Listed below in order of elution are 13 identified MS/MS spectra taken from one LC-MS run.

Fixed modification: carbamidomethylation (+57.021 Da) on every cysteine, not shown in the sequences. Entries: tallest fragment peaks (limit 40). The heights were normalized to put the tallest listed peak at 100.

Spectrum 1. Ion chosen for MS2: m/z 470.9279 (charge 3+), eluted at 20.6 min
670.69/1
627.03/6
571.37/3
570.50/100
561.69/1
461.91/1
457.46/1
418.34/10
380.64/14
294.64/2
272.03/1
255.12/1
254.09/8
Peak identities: b3-H2O at 254.09, y4²⁺ at 294.64, y9³⁺ at 380.64, y10³⁺ at 418.34, y9²⁺ at 570.50, y10²⁺ at 627.03
Candidate peptides:
* ASIPELPDERRK: highly likely, 90%
Chemical formula: C60H103N19O20
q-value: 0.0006
Order taken from the database: A1-S2, P4-D8, E9-K12

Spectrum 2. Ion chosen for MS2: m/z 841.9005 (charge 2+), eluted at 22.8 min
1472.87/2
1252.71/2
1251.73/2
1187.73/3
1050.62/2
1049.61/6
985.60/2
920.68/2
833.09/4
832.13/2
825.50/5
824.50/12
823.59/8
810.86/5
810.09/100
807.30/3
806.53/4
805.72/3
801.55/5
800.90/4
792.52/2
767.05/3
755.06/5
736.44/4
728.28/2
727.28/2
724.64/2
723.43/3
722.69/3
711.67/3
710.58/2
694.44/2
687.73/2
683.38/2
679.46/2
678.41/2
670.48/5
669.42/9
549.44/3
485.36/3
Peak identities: y4 at 549.44, y5 at 678.41, y12²⁺ at 711.67, y13²⁺ at 755.06, prec-H2O²⁺ at 833.09, y7 at 920.68, y8 at 1049.61, y8 13C at 1050.62, y10 at 1251.73, y10 13C at 1252.71
Candidate peptides:
* SSSGLSDEEIERM(ox)VK: highly likely, 90%
Chemical formula: C67H115N19O29S
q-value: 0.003
Order taken from the database: G4-L5, S6-D7, E9-I10, R12-K15

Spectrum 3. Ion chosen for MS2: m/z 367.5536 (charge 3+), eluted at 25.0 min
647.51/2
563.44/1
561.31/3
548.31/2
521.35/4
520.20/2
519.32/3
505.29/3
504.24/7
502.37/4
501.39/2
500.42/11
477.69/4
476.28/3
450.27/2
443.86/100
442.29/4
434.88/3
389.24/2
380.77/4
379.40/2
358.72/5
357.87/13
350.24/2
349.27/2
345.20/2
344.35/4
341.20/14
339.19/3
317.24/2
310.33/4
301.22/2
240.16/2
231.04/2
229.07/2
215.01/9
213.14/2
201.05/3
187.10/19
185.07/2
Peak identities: a2 at 187.10, b2 at 215.01, y3 at 341.20, b3 at 344.35, b6²⁺ at 380.77, y7²⁺ at 443.86, b4 or y8²⁺ at 500.42, b5 at 647.51
Candidate peptides:
* TIERFLPPK: almost certain, 99%
Chemical formula: C52H85N13O13
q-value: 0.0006
Order taken from the database: T1-I2, R4-F5, P7-K9

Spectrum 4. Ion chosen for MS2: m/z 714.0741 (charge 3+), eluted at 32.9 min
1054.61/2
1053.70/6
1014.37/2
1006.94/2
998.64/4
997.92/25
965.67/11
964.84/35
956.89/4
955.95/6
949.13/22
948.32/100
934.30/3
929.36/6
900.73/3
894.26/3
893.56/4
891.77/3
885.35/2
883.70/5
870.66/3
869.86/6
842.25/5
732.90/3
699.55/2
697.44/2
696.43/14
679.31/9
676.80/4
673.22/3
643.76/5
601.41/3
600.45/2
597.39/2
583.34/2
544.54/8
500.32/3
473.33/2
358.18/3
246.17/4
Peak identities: y2 at 246.17, y3-NH3 at 358.18, y10²⁺ at 544.54, b18²⁺ at 883.70, y17²⁺ at 893.56, b19²⁺ at 948.32, y19²⁺ at 964.84, b20²⁺ at 997.92, b11 at 1053.70, b11 13C at 1054.61
Candidate peptides:
* IVAAGSGRVLESGERVALEVK: highly likely, 90%
Chemical formula: C92H162N28O30
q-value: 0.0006
Order taken from the database: I1-V2, G5-E11, S12-L18

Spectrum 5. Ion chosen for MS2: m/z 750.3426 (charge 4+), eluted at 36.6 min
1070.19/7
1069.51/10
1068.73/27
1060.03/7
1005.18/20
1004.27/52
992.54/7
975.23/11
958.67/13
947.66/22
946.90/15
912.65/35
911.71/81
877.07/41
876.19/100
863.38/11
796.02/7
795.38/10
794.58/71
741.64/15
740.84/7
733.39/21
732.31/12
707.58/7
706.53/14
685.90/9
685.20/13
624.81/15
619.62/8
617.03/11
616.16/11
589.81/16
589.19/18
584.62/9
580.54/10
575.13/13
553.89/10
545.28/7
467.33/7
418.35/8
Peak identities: b9²⁺ at 553.89, y14³⁺ at 584.62, b10²⁺ at 589.19, b11²⁺ at 624.81, b12²⁺ at 706.53, b6-H2O at 732.31, b6-NH3 at 733.39, b13-H2O²⁺ at 740.84, y13²⁺ at 794.58, b7 at 863.38, y14²⁺ at 876.19, y15²⁺ at 911.71, y16²⁺ at 946.90, b8 at 992.54, y17²⁺ at 1004.27, y18²⁺ at 1068.73
Candidate peptides:
* VYRGCNIENAAYSMCNCAERTALFK: highly likely, 90%
Chemical formula: C125H196N38O40S4
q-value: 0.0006
Order taken from the database: V1-I7, S13-K25

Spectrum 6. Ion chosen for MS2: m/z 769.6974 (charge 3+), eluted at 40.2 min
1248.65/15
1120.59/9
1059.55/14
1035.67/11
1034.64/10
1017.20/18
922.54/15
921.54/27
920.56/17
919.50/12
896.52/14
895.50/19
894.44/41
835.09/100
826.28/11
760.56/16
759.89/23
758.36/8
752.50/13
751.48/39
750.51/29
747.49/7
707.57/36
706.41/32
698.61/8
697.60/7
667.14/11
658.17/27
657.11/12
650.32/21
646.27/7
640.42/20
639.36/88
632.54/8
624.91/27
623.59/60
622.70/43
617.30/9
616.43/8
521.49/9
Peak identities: y9-H2O²⁺ at 521.49, b10²⁺ at 624.91, y6 at 639.36, y6 13C at 640.42, y12-H2O²⁺ at 698.61, b11²⁺ at 706.41, y12²⁺ at 707.57, b6 at 747.49, y7-H2O at 750.51, b13²⁺ at 835.09, b7 at 894.44, b7 13C at 895.50, y8 at 896.52, b17²⁺ at 1017.20, y9 at 1059.55, b9 at 1120.59, b10 at 1248.65
Candidate peptides:
* AFFHDEFPEQYQEPPGLQK: highly likely, 90%
Chemical formula: C108H147N25O32
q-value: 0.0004
Order taken from the database: A1-E6, P8-E9, Q12-E13, P14-L17, Q18-K19

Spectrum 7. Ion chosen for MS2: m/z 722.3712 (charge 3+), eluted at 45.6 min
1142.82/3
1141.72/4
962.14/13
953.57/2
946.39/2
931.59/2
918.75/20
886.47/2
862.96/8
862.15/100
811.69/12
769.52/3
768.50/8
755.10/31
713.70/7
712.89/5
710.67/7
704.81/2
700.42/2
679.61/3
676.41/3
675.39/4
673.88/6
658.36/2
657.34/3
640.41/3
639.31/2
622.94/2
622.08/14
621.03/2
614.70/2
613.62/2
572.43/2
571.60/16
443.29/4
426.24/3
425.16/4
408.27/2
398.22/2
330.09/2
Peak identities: b5-H2O at 425.16, b5 at 443.29, b7-NH3 at 640.41, b7 at 657.34, b7 13C at 658.36, y13²⁺ at 755.10, y14²⁺ at 811.69, y15²⁺ at 862.15, y16²⁺ at 918.75, y17²⁺ at 962.14
Candidate peptides:
* AGNSITIPGFLENRFGDQTK: highly likely, 90%
Chemical formula: C95H149N27O31
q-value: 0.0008
Order taken from the database: A1-N3, P8-K20

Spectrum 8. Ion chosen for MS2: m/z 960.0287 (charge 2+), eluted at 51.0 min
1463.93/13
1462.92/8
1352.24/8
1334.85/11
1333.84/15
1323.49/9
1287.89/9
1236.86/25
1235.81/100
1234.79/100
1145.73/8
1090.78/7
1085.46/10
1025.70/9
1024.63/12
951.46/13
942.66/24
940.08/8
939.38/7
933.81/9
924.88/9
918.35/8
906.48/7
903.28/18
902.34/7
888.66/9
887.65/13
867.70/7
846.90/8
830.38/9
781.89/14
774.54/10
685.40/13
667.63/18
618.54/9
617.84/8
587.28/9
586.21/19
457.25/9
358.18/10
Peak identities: b3 at 358.18, b4 at 457.25, b5 at 586.21, b5 13C at 587.28, y12²⁺ at 617.84, y13²⁺ at 667.63, b6 at 685.40, y8 at 774.54, a8 at 867.70, y9 at 887.65, y9 13C at 888.66, y10 at 1024.63, y10 13C at 1025.70, b10 at 1145.73, y12 at 1234.79, y13 at 1333.84, y13 13C at 1334.85, y14 at 1462.92
Candidate peptides:
* DIEVEVPIHLTGEAIGVK: highly likely, 90%
Chemical formula: C86H143N21O28
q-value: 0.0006
Order taken from the database: D1-E3, P7-I8, T11-K18

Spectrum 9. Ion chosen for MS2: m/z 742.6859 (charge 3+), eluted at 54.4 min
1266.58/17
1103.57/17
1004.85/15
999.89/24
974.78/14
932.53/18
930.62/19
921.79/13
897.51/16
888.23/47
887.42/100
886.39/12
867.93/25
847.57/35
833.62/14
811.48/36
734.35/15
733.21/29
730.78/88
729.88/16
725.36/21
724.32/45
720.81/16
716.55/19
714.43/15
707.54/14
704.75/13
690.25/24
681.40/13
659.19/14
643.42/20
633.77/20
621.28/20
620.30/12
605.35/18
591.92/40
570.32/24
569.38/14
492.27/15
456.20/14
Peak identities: y4 at 492.27, y5 at 605.35, b11²⁺ at 633.77, b6-NH3 at 643.42, b12-H2O²⁺ at 681.40, b12²⁺ at 690.25, b14²⁺ at 811.48, y14²⁺ at 833.62, y7 at 847.57, b15²⁺ at 867.93, b16²⁺ at 932.53, b10 at 1103.57, b11 at 1266.58
Candidate peptides:
* QPGDYVEQGEYLLELETDK: highly likely, 90%
Chemical formula: C98H148N22O37
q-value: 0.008
Order taken from the database: Q1-Y5, V6-E10, L13-E14, T17-K19

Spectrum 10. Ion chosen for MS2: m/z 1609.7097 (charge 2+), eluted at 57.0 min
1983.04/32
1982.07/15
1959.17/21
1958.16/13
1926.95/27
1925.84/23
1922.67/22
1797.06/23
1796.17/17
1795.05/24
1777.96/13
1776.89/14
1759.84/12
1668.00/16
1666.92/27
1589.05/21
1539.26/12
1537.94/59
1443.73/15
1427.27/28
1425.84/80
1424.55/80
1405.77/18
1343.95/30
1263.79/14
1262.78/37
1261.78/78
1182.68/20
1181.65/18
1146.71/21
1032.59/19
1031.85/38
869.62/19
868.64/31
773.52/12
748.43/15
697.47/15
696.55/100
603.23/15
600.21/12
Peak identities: y6 at 696.55, y6 13C at 697.47, y8 at 868.64, y8 13C at 869.62, y9 at 1031.85, y10 at 1146.71, y11 at 1261.78, y11 13C at 1262.78, b14-H2O at 1405.77, y13 at 1537.94, y14 at 1666.92, y14 13C at 1668.00, b17-H2O at 1776.89, y17 at 1982.07
Candidate peptides:
* TADDISFESVDGGEEELYDDYGDPIEIPK: highly likely, 90%
Chemical formula: C140H204N30O57
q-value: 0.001
Order taken from the database: T1-G12, G13-E15, L17-Y18, G22-D23, P24-K29

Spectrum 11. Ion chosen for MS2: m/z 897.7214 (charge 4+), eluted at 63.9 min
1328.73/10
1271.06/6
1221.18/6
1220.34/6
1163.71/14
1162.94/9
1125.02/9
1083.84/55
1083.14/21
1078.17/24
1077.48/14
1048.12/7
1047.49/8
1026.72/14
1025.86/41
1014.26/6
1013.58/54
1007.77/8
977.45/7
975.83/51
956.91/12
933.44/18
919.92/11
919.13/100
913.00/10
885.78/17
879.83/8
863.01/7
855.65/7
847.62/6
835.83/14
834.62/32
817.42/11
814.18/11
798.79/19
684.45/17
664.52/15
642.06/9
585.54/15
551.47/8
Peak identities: b5 at 551.47, y11²⁺ at 585.54, y12²⁺ at 642.06, b6 at 664.52, y19³⁺ at 684.45, y15²⁺ at 798.79, y22³⁺ at 814.18, b8 at 834.62, y23³⁺ at 847.62, y25³⁺ at 919.13, b9 at 933.44, y26³⁺ at 956.91, y27³⁺ at 975.83, y18²⁺ at 977.45, y28³⁺ at 1013.58, y19²⁺ at 1025.86, y20²⁺ at 1083.14, y21²⁺ at 1162.94, y22²⁺ at 1220.34, y23²⁺ at 1271.06
Candidate peptides:
* LNIPIIGIVDTNCDPDEIDVVIPANDDAIRAVK: highly likely, 90%
Chemical formula: C156H259N41O53S
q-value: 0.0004
Order taken from the database: L1-I5, D16-I18, D19-V21, P23-K33

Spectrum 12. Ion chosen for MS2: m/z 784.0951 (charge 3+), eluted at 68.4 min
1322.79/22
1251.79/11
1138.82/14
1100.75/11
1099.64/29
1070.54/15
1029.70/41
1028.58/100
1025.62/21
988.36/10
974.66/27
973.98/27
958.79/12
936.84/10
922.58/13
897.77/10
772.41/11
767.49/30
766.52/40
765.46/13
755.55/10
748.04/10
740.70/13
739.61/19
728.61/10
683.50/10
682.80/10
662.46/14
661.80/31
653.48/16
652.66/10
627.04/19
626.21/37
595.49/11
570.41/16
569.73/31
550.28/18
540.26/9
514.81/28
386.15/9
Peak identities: y8²⁺ at 514.81, y9²⁺ at 550.28, b11²⁺ at 569.73, b12²⁺ at 626.21, b13²⁺ at 661.80, b18²⁺ or y17-H2O²⁺ at 973.98, b10 at 1025.62, y8 at 1028.58, y8 13C at 1029.70, y9 at 1099.64, y9 13C at 1100.75, b12 at 1251.79, b13 at 1322.79
Candidate peptides:
* TVQGNLDPSILLAPWEVIEQK: highly likely, 90%
Chemical formula: C107H172N26O33
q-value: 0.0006
Order taken from the database: T1-I10, P14-K21

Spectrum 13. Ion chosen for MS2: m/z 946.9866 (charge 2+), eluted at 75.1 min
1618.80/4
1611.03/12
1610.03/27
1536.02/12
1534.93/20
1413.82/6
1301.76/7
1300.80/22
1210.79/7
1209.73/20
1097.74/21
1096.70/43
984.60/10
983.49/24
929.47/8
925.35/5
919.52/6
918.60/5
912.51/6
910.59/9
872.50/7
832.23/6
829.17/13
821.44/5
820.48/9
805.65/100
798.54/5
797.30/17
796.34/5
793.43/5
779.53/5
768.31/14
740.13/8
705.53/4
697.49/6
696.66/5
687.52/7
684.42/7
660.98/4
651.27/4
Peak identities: b6 at 684.42, y7-H2O at 687.52, y7 at 705.53, y14²⁺ at 768.31, b7-H2O at 779.53, b7 at 797.30, y8 at 820.48, y8 13C at 821.44, y15²⁺ at 832.23, b8 at 910.59, y9 at 983.49, y9 13C at 984.60, y10 at 1096.70, y10 13C at 1097.74, y11 at 1209.73, y11 13C at 1210.79, y14 at 1534.93, y14 13C at 1536.02, b14 at 1618.80
Candidate peptides:
* DDQPDLIIYDFVALAGK: almost certain, 99%
Chemical formula: C87H133N19O28
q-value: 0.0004
Order taken from the database: P4-L6, F11-L14, A15-K17

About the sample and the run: Species sampled: Bacillus subtilis subsp. subtilis str. 168. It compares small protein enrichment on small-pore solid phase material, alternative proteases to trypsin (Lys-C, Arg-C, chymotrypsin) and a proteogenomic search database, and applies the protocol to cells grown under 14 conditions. Recorded for this sample: strain: 168 trp+; material: cells (intracellular proteins); extract: Lys-C digest; method: LTQ Orbitrap Elite, CID. Proteins were cut into peptides with trypsin. Dissociation method: CID. Expect fragment mass errors of up to 0.5 m/z.